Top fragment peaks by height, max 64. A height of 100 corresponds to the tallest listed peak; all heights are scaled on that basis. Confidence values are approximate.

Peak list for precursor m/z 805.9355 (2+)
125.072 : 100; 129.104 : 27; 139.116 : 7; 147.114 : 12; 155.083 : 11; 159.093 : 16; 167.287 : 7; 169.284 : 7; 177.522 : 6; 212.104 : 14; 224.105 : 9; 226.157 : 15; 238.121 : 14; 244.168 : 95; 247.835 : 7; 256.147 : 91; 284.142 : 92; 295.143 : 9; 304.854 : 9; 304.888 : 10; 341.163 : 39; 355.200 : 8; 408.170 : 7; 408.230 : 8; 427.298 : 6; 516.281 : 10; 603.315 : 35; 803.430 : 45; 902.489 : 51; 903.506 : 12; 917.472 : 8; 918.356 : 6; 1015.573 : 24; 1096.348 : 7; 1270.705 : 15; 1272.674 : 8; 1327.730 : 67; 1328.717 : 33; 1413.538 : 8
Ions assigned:
y1 +K: 147.114
y2 +P: 244.168
y5 +SGQ: 516.281
y6 +S: 603.315
y8 +TV: 803.430
y9 +V: 902.489
y10 +L: 1015.573
y13 +PGT: 1270.705
y14 +G: 1327.730
b2 +PW: 284.142
b3 +G: 341.163
y1-H2O: 129.104
y2-H2O: 226.157
y3-NH3: 355.200
a2: 256.147
internal-GP: 155.083
internal-GPG: 212.104
immonium W: 159.093
Match: PWGPGTLVTVSSGQPK
Conf.: confident, 99%
Chemical formula: C73H115N19O22
Calculated monoisotopic mass: 1609.8464 Da
Explained intensity: 70%
Backbone bonds with an ion: 9 of 15
Protein: IgG heavy chain VDJ region (A0A1Y1B9R2)
Location: 114-129
Neutral mass: 1609.856 Da

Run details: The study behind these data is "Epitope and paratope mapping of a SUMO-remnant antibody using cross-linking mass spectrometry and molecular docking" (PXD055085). The biological material was derived from Oryctolagus sp. 'Rabbit_OD'. Recorded for this sample: material: purified SUMO-remnant antibody; treatment: cross-linked with NQTGG peptide (DSS). Digestion protease: trypsin.